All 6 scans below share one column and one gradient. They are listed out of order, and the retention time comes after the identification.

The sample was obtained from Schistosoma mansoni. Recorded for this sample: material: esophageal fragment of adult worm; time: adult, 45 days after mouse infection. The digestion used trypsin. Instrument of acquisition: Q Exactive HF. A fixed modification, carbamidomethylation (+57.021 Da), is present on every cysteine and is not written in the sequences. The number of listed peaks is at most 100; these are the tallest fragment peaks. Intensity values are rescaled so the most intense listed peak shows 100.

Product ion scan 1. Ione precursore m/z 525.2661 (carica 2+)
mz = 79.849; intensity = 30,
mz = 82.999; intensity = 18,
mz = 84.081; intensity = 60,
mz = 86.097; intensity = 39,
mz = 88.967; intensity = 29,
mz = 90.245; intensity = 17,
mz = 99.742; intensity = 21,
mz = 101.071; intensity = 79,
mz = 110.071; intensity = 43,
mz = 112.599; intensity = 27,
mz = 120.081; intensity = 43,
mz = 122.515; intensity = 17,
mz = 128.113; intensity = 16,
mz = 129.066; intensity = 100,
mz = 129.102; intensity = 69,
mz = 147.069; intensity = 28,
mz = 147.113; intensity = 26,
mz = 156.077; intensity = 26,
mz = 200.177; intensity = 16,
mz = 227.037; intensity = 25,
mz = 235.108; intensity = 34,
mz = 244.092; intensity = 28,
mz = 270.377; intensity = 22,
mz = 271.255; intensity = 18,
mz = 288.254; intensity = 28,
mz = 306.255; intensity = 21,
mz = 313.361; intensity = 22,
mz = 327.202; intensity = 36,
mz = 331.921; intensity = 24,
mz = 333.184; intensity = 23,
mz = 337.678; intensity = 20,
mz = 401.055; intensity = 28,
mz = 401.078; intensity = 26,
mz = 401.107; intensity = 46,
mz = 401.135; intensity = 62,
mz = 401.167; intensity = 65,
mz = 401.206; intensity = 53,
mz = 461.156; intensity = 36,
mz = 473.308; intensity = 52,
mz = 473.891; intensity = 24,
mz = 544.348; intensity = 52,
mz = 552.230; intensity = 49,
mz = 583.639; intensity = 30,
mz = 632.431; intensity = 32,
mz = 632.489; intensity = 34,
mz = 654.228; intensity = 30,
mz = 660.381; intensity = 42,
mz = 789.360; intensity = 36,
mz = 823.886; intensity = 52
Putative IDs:
  GADFDAPTKK - confident, 99%
Interpreted peaks:
m/z 147.113: y1 +K
m/z 473.308: y4 +PTK
m/z 544.348: y5 +A
m/z 129.066: b2 +GA
m/z 244.092: b3 +D
m/z 129.102: y1-H2O
m/z 101.071: a2
m/z 327.202: int PTK
m/z 84.081: Imm-K-NH3
m/z 120.081: Imm-F
Eluted at 21.3 min

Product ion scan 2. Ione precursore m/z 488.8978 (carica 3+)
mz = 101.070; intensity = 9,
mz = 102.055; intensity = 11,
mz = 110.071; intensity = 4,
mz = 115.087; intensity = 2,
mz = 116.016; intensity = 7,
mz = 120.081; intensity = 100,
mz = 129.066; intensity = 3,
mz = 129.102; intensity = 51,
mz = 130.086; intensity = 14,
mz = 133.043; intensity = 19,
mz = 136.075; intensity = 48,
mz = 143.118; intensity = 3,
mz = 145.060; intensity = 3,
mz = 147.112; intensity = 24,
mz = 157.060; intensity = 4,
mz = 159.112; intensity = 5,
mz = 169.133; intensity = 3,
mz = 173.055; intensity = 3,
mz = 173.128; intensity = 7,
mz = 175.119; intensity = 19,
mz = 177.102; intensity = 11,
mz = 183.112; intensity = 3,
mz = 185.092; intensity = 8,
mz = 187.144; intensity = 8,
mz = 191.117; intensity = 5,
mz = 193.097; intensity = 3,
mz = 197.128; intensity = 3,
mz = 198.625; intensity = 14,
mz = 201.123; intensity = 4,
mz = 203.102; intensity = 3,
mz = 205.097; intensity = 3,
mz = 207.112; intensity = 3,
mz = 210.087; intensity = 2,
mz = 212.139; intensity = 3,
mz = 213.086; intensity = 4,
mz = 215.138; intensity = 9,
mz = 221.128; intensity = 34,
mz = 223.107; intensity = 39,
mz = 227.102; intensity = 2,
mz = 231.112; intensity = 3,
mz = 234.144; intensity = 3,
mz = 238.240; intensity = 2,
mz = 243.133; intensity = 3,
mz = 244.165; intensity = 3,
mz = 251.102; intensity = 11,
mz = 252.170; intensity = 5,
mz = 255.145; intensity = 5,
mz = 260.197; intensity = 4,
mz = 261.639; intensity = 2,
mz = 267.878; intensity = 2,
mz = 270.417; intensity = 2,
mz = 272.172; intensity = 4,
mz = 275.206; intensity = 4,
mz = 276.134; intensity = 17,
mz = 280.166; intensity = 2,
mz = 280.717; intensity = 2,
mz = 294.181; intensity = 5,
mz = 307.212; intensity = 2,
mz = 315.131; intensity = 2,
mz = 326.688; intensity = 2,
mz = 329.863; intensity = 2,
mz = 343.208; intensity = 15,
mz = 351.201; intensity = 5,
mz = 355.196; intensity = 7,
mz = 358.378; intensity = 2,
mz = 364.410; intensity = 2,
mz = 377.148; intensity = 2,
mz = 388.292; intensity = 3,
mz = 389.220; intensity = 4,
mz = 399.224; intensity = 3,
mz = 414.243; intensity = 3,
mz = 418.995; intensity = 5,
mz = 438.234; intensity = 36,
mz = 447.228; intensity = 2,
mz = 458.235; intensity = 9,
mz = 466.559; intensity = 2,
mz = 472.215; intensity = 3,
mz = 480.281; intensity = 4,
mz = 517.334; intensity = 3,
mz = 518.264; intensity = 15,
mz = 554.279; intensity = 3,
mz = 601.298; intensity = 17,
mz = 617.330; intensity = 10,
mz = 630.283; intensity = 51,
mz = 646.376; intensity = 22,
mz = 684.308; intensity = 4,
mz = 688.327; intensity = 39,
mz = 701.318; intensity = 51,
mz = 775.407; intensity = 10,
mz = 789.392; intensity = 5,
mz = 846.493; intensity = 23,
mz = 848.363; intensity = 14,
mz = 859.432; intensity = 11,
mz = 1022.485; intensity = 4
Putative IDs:
  M(ox)KLEVCSYSGFK - confident, 99%
Interpreted peaks:
m/z 147.112: y1 +K
m/z 294.181: y2 +F
m/z 351.201: y3 +G
m/z 438.234: y4 +S
m/z 601.298: y5 +Y
m/z 688.327: y6 +S
m/z 848.363: y7 +C
m/z 276.134: b2 +M(ox)K
m/z 389.220: b3 +L
m/z 518.264: b4 +E
m/z 617.330: b5 +V
m/z 129.102: y1-H2O
m/z 130.086: y1-NH3
m/z 212.139: b2-CH4SO
m/z 102.055: Imm-E
m/z 120.081: Imm-F
m/z 133.043: Imm-C(cam)
m/z 136.075: Imm-Y
Looks chimeric with: DGTETITVEELKK, charge 3, m/z 488.26; its peaks: b2 173.055, y2 275.206, y3 388.292, y4 517.334, y5 646.376, y7 846.493
Eluted at 39.7 min

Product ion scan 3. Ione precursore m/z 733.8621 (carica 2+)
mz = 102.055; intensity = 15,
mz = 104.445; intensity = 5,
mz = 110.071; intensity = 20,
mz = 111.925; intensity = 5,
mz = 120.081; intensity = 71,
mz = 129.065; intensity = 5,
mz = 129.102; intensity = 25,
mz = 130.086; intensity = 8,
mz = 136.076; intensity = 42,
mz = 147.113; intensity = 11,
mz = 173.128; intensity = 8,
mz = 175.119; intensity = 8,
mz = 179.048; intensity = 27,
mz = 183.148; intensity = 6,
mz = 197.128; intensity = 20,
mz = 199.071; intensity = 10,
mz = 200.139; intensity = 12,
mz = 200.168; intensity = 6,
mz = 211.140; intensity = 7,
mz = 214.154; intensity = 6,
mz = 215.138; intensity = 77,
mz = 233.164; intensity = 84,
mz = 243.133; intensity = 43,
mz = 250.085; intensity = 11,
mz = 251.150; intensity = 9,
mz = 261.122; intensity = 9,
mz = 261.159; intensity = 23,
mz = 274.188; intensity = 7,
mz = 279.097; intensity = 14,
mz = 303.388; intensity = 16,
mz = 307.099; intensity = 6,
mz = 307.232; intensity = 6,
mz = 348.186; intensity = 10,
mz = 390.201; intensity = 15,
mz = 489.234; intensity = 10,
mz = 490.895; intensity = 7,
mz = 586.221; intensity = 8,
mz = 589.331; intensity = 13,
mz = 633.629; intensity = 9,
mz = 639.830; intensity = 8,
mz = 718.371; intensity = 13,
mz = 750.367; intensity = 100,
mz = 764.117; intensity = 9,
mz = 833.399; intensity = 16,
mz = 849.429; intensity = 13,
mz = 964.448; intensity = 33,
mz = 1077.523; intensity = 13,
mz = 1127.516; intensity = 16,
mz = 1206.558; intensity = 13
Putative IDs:
  FIELMDEAGLNSK - confident, 99%
Interpreted peaks:
m/z 147.113: y1 +K
m/z 348.186: y3 +NS
m/z 589.331: y6 +AGL
m/z 718.371: y7 +E
m/z 833.399: y8 +D
m/z 1077.523: y10 +LM
m/z 1206.558: y11 +E
m/z 261.159: b2 +FI
m/z 390.201: b3 +E
m/z 129.102: y1-H2O
m/z 130.086: y1-NH3
m/z 233.164: a2
m/z 102.055: Imm-E
m/z 120.081: Imm-F
Eluted at 60.4 min

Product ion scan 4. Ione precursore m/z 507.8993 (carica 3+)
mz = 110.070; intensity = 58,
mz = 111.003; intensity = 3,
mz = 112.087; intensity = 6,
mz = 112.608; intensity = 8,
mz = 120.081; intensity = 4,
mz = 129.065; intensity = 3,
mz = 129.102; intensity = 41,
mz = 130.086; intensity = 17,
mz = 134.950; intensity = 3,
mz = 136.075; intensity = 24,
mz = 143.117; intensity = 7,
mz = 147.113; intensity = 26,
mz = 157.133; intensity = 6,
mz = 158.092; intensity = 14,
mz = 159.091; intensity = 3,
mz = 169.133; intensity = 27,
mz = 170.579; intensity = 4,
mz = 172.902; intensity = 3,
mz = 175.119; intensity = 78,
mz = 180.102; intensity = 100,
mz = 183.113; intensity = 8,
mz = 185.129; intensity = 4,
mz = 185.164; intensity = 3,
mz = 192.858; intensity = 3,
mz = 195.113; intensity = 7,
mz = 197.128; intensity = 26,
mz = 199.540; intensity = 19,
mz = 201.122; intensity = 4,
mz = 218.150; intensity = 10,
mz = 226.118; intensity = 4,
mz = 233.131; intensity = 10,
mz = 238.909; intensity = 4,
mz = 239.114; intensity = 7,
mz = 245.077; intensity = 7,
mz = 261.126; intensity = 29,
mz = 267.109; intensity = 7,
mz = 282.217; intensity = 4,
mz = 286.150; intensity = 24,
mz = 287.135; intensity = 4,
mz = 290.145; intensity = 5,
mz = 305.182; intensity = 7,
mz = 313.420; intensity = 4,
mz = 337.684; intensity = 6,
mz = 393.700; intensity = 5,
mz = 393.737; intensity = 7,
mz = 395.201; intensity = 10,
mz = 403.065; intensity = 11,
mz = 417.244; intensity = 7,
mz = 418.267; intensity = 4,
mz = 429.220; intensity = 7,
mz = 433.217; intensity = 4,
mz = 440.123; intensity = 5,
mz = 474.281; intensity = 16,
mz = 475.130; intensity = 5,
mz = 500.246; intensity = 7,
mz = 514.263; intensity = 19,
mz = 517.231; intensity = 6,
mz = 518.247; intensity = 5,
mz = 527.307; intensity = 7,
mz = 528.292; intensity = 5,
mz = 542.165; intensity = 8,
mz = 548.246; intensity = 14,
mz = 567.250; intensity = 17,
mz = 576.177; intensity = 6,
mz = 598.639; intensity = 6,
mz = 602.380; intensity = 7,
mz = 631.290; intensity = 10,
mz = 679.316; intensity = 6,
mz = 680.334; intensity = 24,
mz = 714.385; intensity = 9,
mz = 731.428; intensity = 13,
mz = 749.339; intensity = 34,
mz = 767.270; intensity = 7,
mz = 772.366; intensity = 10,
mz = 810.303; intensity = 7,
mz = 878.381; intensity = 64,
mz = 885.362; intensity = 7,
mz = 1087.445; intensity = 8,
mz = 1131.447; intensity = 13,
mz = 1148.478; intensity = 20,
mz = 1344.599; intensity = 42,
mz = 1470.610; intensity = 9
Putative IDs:
  IM(ox)IDEDDEVRDR - confident, 99%
Interpreted peaks:
m/z 175.119: y1 +R
m/z 290.145: y2 +D
m/z 337.684: y5^2 +EVR
m/z 395.201: y6^2 +D
m/z 517.231: y8^2 +ED
m/z 1148.478: y9 +D
m/z 631.290: y10^2 +I
m/z 261.126: b2 +IM(ox)
m/z 158.092: y1-NH3
m/z 429.220: y3-NH3
m/z 527.307: y4-H2O
m/z 528.292: y4-NH3
m/z 772.366: y6-NH3
m/z 1131.447: y9-NH3
m/z 1344.599: y11-CH4SO
m/z 197.128: b2-CH4SO
m/z 233.131: a2
m/z 475.130: int DEDD
m/z 500.246: int DEVR
m/z 112.087: Imm-R-NH3
Looks chimeric with: RFEDNKEAILSAK, charge 3, m/z 507.61; its peaks: y1 147.113, y2 218.150, y3 305.182, y4 418.267, b3 433.217, b4 548.246, y7 731.428
Eluted at 32.7 min

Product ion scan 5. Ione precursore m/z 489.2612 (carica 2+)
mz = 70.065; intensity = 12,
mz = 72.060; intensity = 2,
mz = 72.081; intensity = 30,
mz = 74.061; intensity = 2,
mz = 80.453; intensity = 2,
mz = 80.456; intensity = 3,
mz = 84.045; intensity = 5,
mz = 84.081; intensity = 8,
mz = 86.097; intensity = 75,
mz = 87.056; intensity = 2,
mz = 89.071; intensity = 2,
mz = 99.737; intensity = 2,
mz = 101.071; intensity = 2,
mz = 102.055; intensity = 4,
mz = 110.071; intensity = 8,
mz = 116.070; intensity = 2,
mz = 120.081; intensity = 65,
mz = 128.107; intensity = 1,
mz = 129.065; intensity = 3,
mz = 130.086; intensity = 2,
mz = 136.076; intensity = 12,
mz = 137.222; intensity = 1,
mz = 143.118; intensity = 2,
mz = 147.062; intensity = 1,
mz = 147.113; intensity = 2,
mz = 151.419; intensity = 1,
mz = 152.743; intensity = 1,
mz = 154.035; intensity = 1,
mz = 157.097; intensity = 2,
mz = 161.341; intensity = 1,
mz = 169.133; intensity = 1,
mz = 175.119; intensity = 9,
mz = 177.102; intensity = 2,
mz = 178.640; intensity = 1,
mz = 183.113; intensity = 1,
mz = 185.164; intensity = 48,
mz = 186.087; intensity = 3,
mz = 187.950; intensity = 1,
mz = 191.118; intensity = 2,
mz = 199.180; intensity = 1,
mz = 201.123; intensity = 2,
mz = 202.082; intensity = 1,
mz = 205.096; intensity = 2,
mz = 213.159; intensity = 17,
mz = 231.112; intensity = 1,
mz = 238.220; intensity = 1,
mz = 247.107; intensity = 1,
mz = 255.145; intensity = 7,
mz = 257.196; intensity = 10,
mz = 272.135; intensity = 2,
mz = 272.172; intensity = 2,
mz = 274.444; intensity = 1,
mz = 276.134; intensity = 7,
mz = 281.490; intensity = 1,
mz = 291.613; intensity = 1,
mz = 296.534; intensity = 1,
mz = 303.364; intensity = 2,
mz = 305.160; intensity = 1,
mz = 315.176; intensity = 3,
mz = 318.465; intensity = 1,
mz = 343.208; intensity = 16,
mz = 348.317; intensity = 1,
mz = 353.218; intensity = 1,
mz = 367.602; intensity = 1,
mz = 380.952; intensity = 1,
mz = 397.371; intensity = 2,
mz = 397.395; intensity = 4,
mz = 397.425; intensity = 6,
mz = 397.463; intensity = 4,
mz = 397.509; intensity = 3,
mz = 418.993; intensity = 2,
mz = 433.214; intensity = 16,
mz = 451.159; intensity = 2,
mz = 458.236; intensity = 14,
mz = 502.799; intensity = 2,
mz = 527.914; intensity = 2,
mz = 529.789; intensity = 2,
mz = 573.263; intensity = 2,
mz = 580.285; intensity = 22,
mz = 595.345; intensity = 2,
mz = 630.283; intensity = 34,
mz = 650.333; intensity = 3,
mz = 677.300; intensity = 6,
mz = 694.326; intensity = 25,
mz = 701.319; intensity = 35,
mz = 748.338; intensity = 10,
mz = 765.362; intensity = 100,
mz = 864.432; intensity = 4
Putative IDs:
  LVANFGSNR - confident, 99%
Interpreted peaks:
m/z 175.119: y1 +R
m/z 433.214: y4 +GSN
m/z 580.285: y5 +F
m/z 694.326: y6 +N
m/z 765.362: y7 +A
m/z 864.432: y8 +V
m/z 213.159: b2 +LV
m/z 272.135: y2-NH3
m/z 677.300: y6-NH3
m/z 748.338: y7-NH3
m/z 185.164: a2
m/z 177.102: int FG-CO
m/z 186.087: int AN
m/z 202.082: int SN
m/z 205.096: int FG
m/z 72.081: Imm-V
m/z 86.097: Imm-L/I
m/z 87.056: Imm-N
m/z 120.081: Imm-F
Eluted at 33.1 min

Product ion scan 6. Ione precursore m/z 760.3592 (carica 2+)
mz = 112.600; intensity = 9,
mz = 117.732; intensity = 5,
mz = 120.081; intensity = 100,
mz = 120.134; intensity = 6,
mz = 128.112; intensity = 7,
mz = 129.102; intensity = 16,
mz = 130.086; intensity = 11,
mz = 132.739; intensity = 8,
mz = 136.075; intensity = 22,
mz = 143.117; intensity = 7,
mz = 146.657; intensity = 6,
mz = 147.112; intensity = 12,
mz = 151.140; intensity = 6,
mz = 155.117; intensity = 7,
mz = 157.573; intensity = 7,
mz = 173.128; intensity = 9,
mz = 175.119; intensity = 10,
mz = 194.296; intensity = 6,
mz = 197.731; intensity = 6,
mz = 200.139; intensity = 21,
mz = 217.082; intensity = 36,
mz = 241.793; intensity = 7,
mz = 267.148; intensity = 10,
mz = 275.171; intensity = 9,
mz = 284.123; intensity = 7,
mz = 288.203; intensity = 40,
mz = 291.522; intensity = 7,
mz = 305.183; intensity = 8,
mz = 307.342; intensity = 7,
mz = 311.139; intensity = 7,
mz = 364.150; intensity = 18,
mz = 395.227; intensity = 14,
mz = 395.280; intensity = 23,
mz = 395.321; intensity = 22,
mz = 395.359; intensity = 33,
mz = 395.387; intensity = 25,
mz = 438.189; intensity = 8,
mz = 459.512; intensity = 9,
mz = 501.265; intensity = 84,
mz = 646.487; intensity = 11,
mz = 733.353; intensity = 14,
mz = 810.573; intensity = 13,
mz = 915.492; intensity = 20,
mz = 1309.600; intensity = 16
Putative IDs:
  TDFFYIMTPEQK - confident, 99%
Interpreted peaks:
m/z 147.112: y1 +K
m/z 275.171: y2 +Q
m/z 501.265: y4 +PE
m/z 733.353: y6 +MT
m/z 217.082: b2 +TD
m/z 364.150: b3 +F
m/z 129.102: y1-H2O
m/z 130.086: y1-NH3
m/z 311.139: int FY
m/z 120.081: Imm-F
m/z 136.075: Imm-Y
Eluted at 67.3 min